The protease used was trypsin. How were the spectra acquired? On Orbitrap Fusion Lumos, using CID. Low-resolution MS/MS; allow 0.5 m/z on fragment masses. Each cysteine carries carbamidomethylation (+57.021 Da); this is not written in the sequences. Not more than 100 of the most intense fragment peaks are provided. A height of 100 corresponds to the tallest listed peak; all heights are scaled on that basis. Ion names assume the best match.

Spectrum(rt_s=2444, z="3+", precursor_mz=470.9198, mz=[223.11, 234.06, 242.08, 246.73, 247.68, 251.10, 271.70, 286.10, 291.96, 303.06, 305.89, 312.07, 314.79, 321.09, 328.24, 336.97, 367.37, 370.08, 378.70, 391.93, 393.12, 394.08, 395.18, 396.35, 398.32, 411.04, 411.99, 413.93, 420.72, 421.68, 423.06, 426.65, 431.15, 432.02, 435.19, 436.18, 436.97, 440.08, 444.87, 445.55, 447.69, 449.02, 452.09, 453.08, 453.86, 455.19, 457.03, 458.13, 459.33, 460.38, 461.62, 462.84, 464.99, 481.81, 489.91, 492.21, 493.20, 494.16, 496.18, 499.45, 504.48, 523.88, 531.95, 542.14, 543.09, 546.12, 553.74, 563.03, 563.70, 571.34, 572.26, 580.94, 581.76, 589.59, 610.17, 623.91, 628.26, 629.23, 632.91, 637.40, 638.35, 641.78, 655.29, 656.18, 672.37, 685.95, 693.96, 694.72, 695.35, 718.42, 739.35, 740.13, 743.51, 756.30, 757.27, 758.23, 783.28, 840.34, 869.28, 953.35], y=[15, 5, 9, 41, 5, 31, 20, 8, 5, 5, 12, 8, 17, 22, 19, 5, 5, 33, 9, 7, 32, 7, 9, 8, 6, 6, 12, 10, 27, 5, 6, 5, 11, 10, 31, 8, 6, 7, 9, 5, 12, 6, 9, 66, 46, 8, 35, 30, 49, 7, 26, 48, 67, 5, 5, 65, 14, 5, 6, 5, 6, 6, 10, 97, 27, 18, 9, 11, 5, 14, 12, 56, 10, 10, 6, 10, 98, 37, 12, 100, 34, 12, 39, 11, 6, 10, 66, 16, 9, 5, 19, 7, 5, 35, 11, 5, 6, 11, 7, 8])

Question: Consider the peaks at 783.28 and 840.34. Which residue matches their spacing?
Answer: The separation is 57.06, consistent with glycine (G) at residue mass 57.02.

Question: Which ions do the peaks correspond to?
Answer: {"234.06": "y2 +SK", "321.09": "y3 +S", "458.13": "y4 +H", "571.34": "y5 +L", "286.10": "y5^2+", "628.26": "y6 +G", "314.79": "y6^2+", "756.30": "y7 +Q", "378.70": "y7^2+", "435.19": "y8^2+ +I", "580.94": "y10^2+ +YQ", "637.40": "y11^2+ +L", "251.10": "b2 +HL", "542.14": "b4 +YQ", "271.70": "b4^2+", "655.29": "b5 +I", "328.24": "b5^2+", "783.28": "b6 +Q", "840.34": "b7 +G", "420.72": "b7^2+", "953.35": "b8 +L", "632.91": "b11^2+ +HSS", "303.06": "y3-H2O", "623.91": "b11-H2O^2+", "223.11": "a2", "464.99": "parent-H2O^3+", "543.09": "b4 13C", "629.23": "y6 13C", "656.18": "b5 13C", "757.27": "y7 13C"}

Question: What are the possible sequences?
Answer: HLYQIQGLHSSK, firm, 99%

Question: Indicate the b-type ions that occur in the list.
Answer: b2, b4, b5, b6, b7, b8 and b11.

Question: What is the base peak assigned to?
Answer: What appears at m/z 637.40 is y11^2+, namely the last 11 residues (LYQIQGLHSSK), charge 2+.

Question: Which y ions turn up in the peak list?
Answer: y2, y3, y4, y5, y6, y7, y8, y10 and y11.

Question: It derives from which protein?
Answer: Metalloendopeptidase (PIBRA_LOCUS10090, A0A9P0TRS6, Pieris brassicae), residues 142 to 153.